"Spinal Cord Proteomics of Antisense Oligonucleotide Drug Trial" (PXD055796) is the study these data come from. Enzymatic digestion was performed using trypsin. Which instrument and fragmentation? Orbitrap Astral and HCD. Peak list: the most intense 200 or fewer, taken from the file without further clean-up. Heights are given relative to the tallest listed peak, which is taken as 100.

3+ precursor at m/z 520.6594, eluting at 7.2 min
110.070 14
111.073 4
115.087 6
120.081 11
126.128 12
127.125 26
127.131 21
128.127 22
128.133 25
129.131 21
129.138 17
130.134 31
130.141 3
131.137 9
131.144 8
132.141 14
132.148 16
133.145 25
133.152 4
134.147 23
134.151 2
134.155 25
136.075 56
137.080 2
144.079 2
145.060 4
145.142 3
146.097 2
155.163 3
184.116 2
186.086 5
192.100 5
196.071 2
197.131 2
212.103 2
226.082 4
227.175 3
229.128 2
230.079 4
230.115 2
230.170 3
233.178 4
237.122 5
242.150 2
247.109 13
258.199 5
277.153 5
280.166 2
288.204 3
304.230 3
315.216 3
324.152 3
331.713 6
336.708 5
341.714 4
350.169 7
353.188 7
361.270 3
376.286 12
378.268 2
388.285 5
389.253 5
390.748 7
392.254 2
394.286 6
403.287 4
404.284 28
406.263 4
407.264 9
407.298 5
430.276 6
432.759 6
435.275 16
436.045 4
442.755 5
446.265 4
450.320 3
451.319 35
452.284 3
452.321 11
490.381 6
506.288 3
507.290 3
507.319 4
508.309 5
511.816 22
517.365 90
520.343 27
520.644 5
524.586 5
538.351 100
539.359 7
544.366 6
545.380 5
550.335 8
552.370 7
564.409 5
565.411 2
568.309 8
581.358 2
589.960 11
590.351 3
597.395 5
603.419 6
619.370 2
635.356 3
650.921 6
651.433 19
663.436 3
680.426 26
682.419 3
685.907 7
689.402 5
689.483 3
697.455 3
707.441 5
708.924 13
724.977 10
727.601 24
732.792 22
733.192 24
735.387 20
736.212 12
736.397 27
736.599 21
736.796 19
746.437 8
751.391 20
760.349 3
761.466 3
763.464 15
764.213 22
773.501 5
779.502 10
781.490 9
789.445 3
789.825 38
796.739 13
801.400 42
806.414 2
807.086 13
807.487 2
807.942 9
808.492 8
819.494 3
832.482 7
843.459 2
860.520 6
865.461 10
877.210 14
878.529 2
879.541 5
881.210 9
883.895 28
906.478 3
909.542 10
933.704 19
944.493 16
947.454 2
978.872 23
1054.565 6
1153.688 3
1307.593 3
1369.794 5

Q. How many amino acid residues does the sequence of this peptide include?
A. 8 residues long.

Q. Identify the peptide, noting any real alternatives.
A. [+304.2071]-VIYTQLSK[+304.2071]
Estimated probability: 0.99
Alternative assignments: none close

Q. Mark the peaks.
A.
451.319	y1
538.351	y2
651.433	y3
779.502	y4
404.284	b1
517.365	b2
680.426	b3
781.490	b4
909.542	b5
520.343	y2-H2O
763.464	b4-H2O
376.286	a1
136.075	immonium Y
126.128	tag reporter
127.125	tag reporter
127.131	tag reporter
128.127	tag reporter
128.133	tag reporter
129.131	tag reporter
129.138	tag reporter
130.134	tag reporter
130.141	tag reporter
131.137	tag reporter
131.144	tag reporter
132.141	tag reporter
132.148	tag reporter
133.145	tag reporter
133.152	tag reporter
134.147	tag reporter
134.151	tag reporter
134.155	tag reporter
137.080	immonium Y isotope
452.321	y1 isotope
539.359	y2 isotope

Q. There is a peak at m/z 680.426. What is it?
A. m/z 680.426 = b3; the first 3 residues (VIY), charge 1+.

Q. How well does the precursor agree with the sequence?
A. From the calculated m/z, 520.6599, an error of -1.0 ppm follows.